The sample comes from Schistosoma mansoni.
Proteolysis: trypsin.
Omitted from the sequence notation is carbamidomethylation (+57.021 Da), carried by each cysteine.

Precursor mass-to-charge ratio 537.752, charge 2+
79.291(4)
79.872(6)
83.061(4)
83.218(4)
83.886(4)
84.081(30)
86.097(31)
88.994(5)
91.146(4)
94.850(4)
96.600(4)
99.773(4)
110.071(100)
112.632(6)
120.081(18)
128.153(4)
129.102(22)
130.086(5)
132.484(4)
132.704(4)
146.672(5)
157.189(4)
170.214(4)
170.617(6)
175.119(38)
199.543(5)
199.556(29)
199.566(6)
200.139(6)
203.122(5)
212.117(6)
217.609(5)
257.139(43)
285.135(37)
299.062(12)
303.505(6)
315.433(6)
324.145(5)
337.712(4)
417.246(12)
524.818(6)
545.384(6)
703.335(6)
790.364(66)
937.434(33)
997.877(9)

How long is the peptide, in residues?
Peptide length = 9 residues.

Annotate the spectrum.
175.119 y1; 417.246 y3; 703.335 y6; 790.364 y7; 937.434 y8; 285.135 b2; 257.139 a2; 86.097 L/I immonium; 110.071 H immonium; 120.081 F immonium

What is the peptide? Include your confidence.
HFSNGDIER
Match confidence: firm
Competing matches: -